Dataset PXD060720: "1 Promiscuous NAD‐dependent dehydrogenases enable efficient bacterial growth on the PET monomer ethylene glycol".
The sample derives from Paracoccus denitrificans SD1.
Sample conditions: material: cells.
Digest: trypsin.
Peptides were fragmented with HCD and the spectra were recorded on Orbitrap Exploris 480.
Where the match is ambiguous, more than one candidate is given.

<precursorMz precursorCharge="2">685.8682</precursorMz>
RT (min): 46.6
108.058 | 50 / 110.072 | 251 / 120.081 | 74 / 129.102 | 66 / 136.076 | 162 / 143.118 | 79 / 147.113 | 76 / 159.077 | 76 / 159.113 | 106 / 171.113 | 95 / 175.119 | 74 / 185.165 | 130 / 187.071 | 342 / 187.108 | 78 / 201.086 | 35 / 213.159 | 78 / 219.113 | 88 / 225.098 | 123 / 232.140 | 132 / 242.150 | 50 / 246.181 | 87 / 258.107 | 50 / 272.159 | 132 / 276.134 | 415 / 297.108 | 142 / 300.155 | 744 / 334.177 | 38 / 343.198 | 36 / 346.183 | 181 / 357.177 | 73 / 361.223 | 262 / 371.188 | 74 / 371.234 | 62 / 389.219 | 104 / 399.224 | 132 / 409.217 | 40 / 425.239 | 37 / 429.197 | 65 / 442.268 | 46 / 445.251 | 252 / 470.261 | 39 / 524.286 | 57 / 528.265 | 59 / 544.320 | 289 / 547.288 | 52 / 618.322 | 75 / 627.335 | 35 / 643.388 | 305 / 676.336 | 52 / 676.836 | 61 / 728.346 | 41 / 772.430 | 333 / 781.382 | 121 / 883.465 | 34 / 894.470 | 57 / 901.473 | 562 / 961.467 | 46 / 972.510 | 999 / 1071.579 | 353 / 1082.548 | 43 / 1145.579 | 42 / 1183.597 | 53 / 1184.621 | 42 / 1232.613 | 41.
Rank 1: GEIVAEEVVVNGR (confident, 99%)
Theoretical neutral mass: 1369.7201 Da
Precursor error: +1.2 ppm
Explained intensity: 62%
Bonds covered: 11 of 12
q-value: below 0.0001
Organism: Paracoccus denitrificans
Measured neutral mass: 1369.722 Da
Order taken from the database: G1-E2
Fragment matches:
972.51 y9
300.16 b3
901.47 y8
1071.58 y10
187.07 b2
772.43 y7
643.39 y6
544.32 y5
445.25 y4
346.18 y3
272.16 a3
232.14 y2
399.22 b4
185.17 int. IV-CO
171.11 int. VA
143.12 int. VA-CO
213.16 int. IV
159.08 a2
175.12 y1
429.20 int. VAEE
442.27 a5
728.35 b7
470.26 b5
201.09 int. AE
883.47 y8-H2O